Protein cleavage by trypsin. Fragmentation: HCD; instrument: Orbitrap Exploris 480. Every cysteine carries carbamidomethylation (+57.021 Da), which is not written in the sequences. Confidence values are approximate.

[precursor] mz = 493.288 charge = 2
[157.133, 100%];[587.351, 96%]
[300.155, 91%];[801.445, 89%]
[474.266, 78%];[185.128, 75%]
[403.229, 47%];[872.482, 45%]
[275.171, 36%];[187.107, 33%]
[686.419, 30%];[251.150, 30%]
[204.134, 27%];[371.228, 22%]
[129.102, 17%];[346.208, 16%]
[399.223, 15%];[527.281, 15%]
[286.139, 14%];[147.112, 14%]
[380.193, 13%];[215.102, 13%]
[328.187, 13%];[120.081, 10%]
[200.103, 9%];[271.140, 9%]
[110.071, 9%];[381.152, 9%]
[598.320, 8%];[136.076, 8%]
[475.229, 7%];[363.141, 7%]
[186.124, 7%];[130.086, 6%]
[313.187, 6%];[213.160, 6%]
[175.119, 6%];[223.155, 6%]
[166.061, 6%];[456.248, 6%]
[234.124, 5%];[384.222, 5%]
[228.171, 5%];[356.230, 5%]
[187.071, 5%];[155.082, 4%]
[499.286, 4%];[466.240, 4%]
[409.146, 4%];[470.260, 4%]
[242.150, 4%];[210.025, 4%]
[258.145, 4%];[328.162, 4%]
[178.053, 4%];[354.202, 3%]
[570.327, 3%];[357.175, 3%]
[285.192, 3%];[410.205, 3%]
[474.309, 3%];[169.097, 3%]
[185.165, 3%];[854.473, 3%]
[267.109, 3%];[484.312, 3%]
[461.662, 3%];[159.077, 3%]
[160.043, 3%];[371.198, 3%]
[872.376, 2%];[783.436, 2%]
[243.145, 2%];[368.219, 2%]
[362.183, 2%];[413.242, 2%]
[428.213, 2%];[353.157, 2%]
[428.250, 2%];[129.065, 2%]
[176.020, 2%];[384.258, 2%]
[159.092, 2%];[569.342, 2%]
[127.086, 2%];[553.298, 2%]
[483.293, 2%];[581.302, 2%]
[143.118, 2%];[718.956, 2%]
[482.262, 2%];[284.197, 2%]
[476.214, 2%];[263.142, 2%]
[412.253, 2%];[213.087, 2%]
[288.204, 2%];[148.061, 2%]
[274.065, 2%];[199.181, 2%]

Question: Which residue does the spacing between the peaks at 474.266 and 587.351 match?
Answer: The gap amounts to 113.085; the matching residue is leucine or isoleucine (L/I) at residue mass 113.084.

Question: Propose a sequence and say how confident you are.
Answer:
1. LADVLAGAAGK (high, 99%)

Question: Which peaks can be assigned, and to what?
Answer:
* 157.133 = a2
* 587.351 = y7
* 300.155 = b3
* 801.445 = y9
* 474.266 = y6
* 185.128 = b2
* 403.229 = y5
* 872.482 = y10
* 275.171 = y3
* 187.107 = y2-NH3
* 686.419 = y8
* 204.134 = y2
* 371.228 = a4
* 129.102 = y1-H2O
* 346.208 = y4
* 399.223 = b4
* 286.139 = internal ADV
* 147.112 = y1
* 215.102 = internal DV
* 328.187 = internal DVL
* 200.103 = internal AGA
* 271.140 = internal AGAA
* 186.124 = y2-H2O
* 130.086 = y1-NH3
* 313.187 = internal LAGA
* 213.160 = internal VL
* 187.071 = internal AD
* 242.150 = internal LAG
* 258.145 = y3-NH3
* 570.327 = y7-NH3
* 185.165 = internal VL-CO
* 854.473 = y10-H2O
* 159.077 = internal AD-CO
* 783.436 = y9-H2O
* 129.065 = internal AG
* 284.197 = internal VLA

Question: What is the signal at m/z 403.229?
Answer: What appears at m/z 403.229 is y5, namely the last 5 residues (GAAGK), charge 1+.

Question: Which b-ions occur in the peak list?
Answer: b2, b3 and b4.